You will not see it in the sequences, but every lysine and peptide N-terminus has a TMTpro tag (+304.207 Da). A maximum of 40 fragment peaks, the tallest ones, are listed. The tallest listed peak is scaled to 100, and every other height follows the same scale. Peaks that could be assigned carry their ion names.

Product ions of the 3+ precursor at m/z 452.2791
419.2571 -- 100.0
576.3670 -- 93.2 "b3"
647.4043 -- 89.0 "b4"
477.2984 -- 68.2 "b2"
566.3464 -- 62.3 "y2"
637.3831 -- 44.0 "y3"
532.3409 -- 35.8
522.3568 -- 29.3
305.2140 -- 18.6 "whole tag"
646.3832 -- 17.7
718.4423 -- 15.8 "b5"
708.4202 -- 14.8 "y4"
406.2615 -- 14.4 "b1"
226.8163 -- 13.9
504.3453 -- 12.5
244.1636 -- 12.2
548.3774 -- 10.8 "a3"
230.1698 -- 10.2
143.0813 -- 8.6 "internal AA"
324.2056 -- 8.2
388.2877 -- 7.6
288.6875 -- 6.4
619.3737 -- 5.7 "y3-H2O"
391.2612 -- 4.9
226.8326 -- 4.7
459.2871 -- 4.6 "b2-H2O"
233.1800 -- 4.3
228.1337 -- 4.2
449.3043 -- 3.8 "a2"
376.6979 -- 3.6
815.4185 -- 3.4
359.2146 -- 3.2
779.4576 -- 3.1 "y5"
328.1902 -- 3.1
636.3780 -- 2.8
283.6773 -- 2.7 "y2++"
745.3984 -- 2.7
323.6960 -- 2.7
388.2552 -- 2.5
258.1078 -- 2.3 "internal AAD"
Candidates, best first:
- TAVAAADK (99%)
Backbone bonds with an ion: 6 of 7
From protein: Serine protease, subtilase family (Bd2269, Q6MKV8)

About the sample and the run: The sample is from Bdellovibrio bacteriovorus HD100. Sample details: strain: HD100 and K-12 MG1655; material: cell pellet; genotype: wild type; medium: Ca/HEPES buffer. The digestion used trypsin. Recorded on Orbitrap Fusion Lumos.